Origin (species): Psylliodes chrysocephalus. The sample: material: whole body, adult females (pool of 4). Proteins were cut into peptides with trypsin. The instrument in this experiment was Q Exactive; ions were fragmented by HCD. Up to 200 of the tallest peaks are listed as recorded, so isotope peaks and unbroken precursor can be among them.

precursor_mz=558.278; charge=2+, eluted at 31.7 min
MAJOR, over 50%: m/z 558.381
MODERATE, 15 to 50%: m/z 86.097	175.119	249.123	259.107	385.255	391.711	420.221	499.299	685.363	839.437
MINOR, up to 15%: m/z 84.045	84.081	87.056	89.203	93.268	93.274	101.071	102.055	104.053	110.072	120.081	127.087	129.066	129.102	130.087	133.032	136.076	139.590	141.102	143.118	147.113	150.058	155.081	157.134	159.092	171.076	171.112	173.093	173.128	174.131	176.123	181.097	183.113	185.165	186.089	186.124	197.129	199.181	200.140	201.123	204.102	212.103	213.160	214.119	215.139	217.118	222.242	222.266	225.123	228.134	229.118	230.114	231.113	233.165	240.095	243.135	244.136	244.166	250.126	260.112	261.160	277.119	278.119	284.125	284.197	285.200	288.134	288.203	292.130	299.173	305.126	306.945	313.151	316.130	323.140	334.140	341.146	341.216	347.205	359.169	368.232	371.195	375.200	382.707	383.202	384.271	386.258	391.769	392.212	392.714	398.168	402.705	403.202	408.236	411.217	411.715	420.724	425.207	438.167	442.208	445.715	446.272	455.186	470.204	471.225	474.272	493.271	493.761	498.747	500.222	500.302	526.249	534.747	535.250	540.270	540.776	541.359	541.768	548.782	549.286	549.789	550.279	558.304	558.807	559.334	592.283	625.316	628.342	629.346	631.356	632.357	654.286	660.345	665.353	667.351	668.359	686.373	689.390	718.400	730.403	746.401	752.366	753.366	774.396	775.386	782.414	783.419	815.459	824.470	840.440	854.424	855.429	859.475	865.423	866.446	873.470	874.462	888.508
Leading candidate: EFGPGENPLR
How sure: secure
Modified residues: none; Matched intensity: 51%; Bond coverage: 9 of 9; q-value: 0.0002; From protein: Titin (PSYICH_LOCUS13790, A0A9P0D7V0); Location: 2964-2973
Assigned peaks: 391.711 -> y7^2+, 249.123 -> a2, 839.437 -> y8, 86.097 -> Imm-L/I, 685.363 -> y6, 499.299 -> y4, 420.221 -> y8^2+, 175.119 -> y1, 385.255 -> y3, 259.107 -> b2-H2O, 120.081 -> Imm-F, 392.212 -> y7^2+ 13C, 782.414 -> y7, 155.081 -> int. GP, 840.440 -> y8 13C, 127.087 -> int. GP-CO, 420.724 -> y8^2+ 13C, 341.146 -> int. ENP, 284.125 -> int. PGE, 628.342 -> y5, 212.103 -> int. NP, 686.373 -> y6 13C, 783.419 -> y7 13C, 500.302 -> y4 13C, 382.707 -> y7-H2O^2+, 250.126 -> a2 13C, 277.119 -> b2, 398.168 -> int. PGEN, 411.217 -> y8-H2O^2+, 470.204 -> b5-H2O, 84.045 -> Imm-E-H2O, 102.055 -> a1, 386.258 -> y3 13C, 383.202 -> y7-NH3^2+, 411.715 -> y8-H2O^2+ 13C, 288.203 -> y2, 260.112 -> b2-H2O 13C, 368.232 -> y3-NH3, 493.761 -> y9^2+, 629.346 -> y5 13C, 176.123 -> y1 13C, 278.119 -> b2 13C, 334.140 -> b3, 667.351 -> y6-H2O, 316.130 -> b3-H2O, 392.714 -> y7^2+ 13C2, 359.169 -> int. FGPG, 87.056 -> Imm-N